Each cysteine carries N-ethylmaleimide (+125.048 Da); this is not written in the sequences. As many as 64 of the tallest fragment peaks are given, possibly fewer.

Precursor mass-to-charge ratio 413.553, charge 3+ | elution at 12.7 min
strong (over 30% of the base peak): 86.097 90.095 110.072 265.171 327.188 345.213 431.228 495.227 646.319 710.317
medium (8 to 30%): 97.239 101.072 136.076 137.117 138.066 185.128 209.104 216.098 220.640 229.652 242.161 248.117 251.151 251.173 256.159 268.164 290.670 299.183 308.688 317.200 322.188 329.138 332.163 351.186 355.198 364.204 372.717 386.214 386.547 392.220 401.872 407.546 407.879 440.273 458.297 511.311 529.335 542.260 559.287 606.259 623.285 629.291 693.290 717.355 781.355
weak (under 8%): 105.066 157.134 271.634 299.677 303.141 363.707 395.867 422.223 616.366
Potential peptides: {"QTVM(+15.99)FSATLPK": "unlikely"}
Measured neutral mass: 1237.637 Da
Assignments:
y4 458.297
y4²⁺ 229.652
y5 529.335
y5²⁺ 265.171
y6 616.366
y6²⁺ 308.688
b5 623.285
b6 710.317
b7 781.355
b5-CH4SO 559.287
b5-NH3 606.259
b6-CH4SO 646.319
b6-NH3 693.290
b7-CH4SO 717.355
a1 101.072
p-CH4SO³⁺ 392.220
p-H2O³⁺ 407.546
p-NH3³⁺ 407.879
int. TVM(+15.99)F 495.227
immonium L/I 86.097

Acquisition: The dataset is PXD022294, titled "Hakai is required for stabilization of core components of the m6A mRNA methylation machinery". The sample analysed here came from Drosophila melanogaster. Experimental condition: strain: S2R+; material: cells; silac mix: Hakai knockdown (heavy) vs lacZ control knockdown (light), forward. The protease used was trypsin. The spectra come from Q Exactive Plus, and fragmentation was by HCD.